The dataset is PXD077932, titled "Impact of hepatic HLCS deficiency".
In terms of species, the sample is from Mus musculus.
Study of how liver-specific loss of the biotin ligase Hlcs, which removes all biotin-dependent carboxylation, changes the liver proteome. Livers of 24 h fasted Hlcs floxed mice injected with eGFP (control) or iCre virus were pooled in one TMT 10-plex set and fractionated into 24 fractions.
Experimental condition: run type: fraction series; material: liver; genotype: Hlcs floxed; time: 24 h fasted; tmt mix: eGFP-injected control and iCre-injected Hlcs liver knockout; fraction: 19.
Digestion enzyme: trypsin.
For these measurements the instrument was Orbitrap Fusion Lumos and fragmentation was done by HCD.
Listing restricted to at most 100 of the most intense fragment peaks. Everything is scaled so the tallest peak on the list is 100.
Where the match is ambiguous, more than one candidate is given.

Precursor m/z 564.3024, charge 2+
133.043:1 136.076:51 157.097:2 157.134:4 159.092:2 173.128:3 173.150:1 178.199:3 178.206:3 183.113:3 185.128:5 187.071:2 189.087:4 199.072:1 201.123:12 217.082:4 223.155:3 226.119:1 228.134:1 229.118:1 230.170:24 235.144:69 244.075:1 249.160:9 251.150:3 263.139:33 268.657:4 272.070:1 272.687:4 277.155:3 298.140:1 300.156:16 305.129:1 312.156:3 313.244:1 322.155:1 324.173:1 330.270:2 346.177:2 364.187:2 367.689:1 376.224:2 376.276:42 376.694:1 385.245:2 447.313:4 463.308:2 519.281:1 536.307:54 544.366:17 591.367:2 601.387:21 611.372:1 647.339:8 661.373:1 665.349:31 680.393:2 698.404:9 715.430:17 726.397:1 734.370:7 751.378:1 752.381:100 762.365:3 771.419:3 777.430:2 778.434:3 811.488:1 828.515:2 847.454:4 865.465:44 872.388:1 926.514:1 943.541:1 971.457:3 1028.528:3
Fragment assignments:
376.276,y1
536.307,y2
665.349,y3
752.381,y4
376.694,y4^2
865.465,y5
1028.528,y6
263.139,b2
376.224,b3
519.281,y2-17
647.339,y3-18
734.370,y4-18
367.689,y4-18^2
847.454,y5-18
235.144,a2
173.128,LS-28 internal
183.113,LS-18 internal
189.087,SE-28 internal
199.072,SE-18 internal
201.123,LS internal
217.082,SE internal
249.160,YL-28 internal
277.155,YL internal
346.177,YLS-18 internal
364.187,YLS internal
133.043,immonium C(cam)
136.076,immonium Y
230.170,cleaved tag
Putative peptide: VYLSEC[Carbamidomethyl]K[TMT6plex] [0.99]
Mods: carbamidomethylation on C6 and a TMT 6/10/11-plex tag on K7 | Calculated mass: 1126.5895 Da | Cleavages seen: 6 of 6 | Protein match: Plasminogen (Plg, P20918) | Species: Mus musculus | Observed mass: 1126.590 Da